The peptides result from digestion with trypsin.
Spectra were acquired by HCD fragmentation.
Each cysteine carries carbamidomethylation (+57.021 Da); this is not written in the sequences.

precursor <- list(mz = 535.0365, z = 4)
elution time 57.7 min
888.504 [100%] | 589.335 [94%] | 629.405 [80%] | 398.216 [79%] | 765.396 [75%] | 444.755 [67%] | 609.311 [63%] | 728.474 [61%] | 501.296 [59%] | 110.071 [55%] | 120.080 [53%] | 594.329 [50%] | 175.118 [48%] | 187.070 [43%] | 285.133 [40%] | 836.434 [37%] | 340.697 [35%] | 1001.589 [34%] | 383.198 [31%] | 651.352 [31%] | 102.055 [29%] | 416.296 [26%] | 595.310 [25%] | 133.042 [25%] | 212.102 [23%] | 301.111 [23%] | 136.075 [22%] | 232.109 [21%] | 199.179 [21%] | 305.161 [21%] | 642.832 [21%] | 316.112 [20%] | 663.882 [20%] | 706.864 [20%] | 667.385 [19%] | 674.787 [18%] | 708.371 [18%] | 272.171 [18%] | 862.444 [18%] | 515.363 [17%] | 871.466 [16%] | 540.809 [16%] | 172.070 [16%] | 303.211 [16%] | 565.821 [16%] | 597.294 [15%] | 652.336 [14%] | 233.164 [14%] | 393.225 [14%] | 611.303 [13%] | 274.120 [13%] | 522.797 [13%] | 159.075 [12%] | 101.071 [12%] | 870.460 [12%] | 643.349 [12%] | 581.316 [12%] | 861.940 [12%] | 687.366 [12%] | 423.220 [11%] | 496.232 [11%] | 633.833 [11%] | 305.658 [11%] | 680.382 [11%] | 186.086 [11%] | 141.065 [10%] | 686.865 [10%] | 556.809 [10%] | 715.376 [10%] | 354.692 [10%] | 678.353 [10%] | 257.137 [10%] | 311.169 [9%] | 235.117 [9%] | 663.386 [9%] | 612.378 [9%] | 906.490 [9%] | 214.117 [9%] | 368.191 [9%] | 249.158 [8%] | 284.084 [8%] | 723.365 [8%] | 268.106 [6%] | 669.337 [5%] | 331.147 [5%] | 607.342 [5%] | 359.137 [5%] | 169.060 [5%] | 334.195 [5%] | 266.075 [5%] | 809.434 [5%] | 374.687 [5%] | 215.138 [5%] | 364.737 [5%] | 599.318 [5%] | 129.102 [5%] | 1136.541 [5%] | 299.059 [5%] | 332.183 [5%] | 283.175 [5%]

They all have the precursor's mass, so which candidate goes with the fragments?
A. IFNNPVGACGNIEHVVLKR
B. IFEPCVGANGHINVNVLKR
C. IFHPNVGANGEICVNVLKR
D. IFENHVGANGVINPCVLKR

The answer is IFHPNVGANGEICVNVLKR, option C. The b and y ions that match come to 4 for A, 7 for B, 26 for C and 4 for D.

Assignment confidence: 99%
Assignments:
  102.055 immonium E
  110.071 immonium H
  120.080 immonium F
  133.042 immonium C(cam)
  159.075 internal-GE-CO
  169.060 internal-GE-H2O
  172.070 internal-NG
  175.118 y1
  186.086 internal-AN
  187.070 internal-GE
  212.102 internal-PN
  214.117 internal-NV
  233.164 a2
  235.117 internal-HP
  257.137 internal-FH-CO
  274.120 internal-IC
  285.133 internal-FH
  301.111 internal-NGE
  303.211 y2
  305.161 b5 2+
  311.169 internal-PNV
  354.692 b6 2+
  364.737 y6 2+
  368.191 internal-PNVG
  374.687 b7-NH3 2+
  383.198 b7 2+
  398.216 b3
  416.296 y3
  444.755 y7 2+
  501.296 y8 2+
  515.363 y4
  556.809 y9-H2O 2+
  565.821 y9 2+
  581.316 a5
  594.329 y10 2+
  609.311 b5
  612.378 y5-NH3
  629.405 y5
  642.832 y11-NH3 2+
  651.352 y11 2+
  678.353 y12-NH3 2+
  680.382 a6
  686.865 y12 2+
  687.366 y12 2+ isotope
  706.864 y13-NH3 2+
  708.371 b6
  715.376 y13 2+
  728.474 y6
  765.396 b7
  836.434 b8
  861.940 y16-NH3 2+
  862.444 y16-NH3 2+ isotope
  870.460 y16 2+
  871.466 y7-NH3
  888.504 y7
  1001.589 y8
  1136.541 b11